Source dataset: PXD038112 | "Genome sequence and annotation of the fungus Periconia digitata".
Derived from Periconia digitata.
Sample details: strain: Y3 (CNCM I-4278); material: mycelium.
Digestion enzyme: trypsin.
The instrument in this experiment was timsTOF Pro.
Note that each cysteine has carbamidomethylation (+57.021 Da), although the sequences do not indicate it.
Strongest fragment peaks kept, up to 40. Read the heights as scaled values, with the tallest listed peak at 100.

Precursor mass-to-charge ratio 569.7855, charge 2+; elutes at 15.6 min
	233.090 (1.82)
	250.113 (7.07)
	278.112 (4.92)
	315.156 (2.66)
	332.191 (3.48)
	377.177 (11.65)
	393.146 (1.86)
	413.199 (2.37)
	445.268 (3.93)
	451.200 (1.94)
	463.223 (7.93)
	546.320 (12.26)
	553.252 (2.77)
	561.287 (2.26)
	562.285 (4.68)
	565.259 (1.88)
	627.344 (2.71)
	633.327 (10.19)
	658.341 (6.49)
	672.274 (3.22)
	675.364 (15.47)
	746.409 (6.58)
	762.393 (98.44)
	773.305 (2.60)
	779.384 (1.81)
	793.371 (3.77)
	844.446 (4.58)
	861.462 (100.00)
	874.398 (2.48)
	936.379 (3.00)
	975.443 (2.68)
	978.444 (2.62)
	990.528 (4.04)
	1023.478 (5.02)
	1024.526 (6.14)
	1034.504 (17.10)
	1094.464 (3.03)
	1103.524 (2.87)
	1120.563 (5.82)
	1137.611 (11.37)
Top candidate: NYVSETIQGK
Confidence: very high
Molecular formula: C49H79N13O18
Calculated mass: 1137.5666 Da
Intensity explained: 69%
Bond coverage: 7 of 9
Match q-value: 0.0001
Source protein: Uncharacterized protein (PDIGIT_LOCUS6046, A0A9W4UDH4)
Cleavage: one end was not made by the enzyme
Order not shown by the fragments: Q8-K10
Annotated peaks: 250.11: a2, 278.11: b2, 332.19: y3, 377.18: b3, 445.27: y4, 546.32: y5, 658.34: y6-NH3, 675.36: y6, 762.39: y7, 861.46: y8, 975.44: b9-NH3, 1024.53: y9